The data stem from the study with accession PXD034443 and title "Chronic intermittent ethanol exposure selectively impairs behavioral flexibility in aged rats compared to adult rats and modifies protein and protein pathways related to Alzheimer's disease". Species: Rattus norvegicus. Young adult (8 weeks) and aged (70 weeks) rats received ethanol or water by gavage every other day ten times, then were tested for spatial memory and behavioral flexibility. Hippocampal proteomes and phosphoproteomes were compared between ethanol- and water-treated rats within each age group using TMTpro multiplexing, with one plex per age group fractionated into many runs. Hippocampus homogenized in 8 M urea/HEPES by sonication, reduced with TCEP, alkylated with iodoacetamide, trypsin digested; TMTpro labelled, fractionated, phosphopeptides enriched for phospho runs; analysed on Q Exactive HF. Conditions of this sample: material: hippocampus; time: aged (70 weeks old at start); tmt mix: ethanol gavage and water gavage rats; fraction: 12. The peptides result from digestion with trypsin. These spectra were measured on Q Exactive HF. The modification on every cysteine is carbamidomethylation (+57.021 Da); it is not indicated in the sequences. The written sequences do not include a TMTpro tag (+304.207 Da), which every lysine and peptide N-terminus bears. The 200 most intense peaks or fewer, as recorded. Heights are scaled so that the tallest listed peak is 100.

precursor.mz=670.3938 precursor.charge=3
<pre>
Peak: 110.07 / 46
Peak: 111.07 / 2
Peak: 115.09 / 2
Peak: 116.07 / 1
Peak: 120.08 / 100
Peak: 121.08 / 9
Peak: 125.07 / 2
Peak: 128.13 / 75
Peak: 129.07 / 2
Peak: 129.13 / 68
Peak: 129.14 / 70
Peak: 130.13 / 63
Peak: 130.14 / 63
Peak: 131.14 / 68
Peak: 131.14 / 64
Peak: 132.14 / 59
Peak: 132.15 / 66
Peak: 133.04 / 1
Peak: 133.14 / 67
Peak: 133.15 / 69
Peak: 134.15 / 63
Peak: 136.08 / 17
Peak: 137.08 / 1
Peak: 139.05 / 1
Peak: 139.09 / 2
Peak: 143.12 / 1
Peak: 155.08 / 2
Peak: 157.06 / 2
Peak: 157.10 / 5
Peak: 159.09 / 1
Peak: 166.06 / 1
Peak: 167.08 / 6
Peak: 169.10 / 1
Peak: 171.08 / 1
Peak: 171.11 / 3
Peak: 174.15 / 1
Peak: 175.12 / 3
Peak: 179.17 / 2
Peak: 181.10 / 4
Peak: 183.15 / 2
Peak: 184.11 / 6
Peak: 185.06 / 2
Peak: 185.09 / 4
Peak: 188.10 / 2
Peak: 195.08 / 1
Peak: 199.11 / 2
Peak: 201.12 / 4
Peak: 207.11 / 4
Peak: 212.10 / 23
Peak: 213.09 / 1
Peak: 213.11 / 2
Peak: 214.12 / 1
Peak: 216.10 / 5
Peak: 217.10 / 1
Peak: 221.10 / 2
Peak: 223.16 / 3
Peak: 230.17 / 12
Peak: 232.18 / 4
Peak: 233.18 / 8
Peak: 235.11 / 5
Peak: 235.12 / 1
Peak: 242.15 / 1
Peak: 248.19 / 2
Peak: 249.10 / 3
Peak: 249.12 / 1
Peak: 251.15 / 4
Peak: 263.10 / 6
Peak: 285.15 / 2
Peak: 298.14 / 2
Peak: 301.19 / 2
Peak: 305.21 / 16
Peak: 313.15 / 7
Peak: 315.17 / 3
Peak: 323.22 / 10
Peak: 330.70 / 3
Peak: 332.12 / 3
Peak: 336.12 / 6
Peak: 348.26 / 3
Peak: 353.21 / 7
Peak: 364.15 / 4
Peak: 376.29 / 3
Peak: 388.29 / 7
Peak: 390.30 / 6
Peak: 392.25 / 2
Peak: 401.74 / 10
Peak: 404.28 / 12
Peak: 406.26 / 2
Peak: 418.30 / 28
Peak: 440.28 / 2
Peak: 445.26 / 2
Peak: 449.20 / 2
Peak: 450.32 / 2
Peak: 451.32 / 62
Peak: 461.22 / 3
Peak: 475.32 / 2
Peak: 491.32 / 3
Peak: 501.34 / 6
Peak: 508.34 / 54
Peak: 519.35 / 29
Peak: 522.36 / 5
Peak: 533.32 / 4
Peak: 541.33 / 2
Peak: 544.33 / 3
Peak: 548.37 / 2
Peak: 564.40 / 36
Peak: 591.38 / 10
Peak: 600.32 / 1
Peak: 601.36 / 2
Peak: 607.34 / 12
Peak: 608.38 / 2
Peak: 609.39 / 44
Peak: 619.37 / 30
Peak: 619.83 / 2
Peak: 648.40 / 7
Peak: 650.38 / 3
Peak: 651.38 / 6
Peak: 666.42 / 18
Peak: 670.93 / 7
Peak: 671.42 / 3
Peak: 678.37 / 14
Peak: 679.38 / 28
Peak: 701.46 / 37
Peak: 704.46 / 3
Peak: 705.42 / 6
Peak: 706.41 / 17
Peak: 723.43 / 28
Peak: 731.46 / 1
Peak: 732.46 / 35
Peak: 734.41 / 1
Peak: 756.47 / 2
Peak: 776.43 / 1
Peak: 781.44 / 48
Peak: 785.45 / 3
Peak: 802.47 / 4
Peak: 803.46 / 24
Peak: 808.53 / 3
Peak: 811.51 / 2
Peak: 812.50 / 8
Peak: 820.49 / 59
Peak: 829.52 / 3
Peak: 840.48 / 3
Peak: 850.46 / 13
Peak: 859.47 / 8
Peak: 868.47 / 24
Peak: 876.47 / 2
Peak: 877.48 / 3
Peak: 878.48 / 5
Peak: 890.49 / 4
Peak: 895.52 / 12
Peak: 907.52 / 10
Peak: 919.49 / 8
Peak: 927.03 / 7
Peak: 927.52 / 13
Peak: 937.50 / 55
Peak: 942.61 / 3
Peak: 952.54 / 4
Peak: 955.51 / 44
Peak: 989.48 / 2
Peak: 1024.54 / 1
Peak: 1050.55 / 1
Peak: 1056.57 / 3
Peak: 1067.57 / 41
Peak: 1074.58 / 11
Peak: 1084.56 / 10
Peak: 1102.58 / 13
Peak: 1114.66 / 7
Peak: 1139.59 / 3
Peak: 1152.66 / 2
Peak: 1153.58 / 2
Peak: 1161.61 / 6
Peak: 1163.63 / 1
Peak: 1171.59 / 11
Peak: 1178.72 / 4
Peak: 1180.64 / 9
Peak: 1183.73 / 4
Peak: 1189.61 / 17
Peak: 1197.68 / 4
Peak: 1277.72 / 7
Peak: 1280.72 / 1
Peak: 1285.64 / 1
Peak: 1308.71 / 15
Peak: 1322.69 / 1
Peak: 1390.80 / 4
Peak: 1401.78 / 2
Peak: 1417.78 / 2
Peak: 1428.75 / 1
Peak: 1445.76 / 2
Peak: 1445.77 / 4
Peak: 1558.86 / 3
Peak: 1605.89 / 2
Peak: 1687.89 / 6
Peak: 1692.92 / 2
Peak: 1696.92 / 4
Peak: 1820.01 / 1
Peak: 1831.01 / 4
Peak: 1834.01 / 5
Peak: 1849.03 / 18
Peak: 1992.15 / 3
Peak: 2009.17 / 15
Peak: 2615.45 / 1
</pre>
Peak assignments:
| m/z | ion |
|---|---|
| 451.32 | y1 +K |
| 564.40 | y2 +L |
| 701.46 | y3 +H |
| 829.52 | y4 +Q |
| 942.61 | y5 +L |
| 1114.66 | y7 +GD |
| 1277.72 | y8 +Y |
| 1390.80 | y9 +L |
| 1605.89 | y11 +SQ |
| 803.46 | y11 2+ |
| 404.28 | b1 +V |
| 491.32 | b2 +S |
| 619.37 | b3 +Q |
| 732.46 | b4 +L |
| 895.52 | b5 +Y |
| 952.54 | b6 +G |
| 1067.57 | b7 +D |
| 1180.64 | b8 +L |
| 1308.71 | b9 +Q |
| 1445.77 | b10 +H |
| 1558.86 | b11 +L |
| 811.51 | y4-H2O |
| 812.50 | y4-NH3 |
| 601.36 | b3-H2O |
| 1050.55 | b7-NH3 |
| 1163.63 | b8-NH3 |
| 1428.75 | b10-NH3 |
| 376.29 | a1 |
| 591.38 | a3 |
| 704.46 | a4 |
| 1152.66 | a8 |
| 1280.72 | a9 |
| 1417.78 | a10 |
| 2009.17 | precursor |
| 336.12 | internal-YGD |
| 449.20 | internal-LYGD |
| 110.07 | Imm-H |
| 136.08 | Imm-Y |
| 305.21 | tag ion |
| 128.13 | reporter |
| 129.13 | reporter |
| 129.14 | reporter |
| 130.13 | reporter |
| 130.14 | reporter |
| 131.14 | reporter |
| 131.14 | reporter |
| 132.14 | reporter |
| 132.15 | reporter |
| 133.14 | reporter |
| 133.15 | reporter |
| 134.15 | reporter |
| 111.07 | Imm-H isotope |
| 137.08 | Imm-Y isotope |
Peptide: VSQLYGDLQHLK 99%
Elemental formula: C79[13C]14H151N19[15N]4O25 | Mass error: -0.3 ppm | Intensity explained: 53% | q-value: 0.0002 | Protein: Succinate dehydrogenase [ubiquinone] flavoprotein subunit, mitochondrial (Sdha, Q920L2) | Observed mass: 2008.160 Da | Order not shown by the fragments: none
Likely also present: LTFDSSFSPNTGK, 3+, precursor 670.37. Ions: y2 508.34, b2 519.35, y3 609.39, b3 666.42, y4 723.43, b4 781.44, y5 820.49, b5 868.47, y6 907.52, b6 955.51, b7 1102.58, b8 1189.61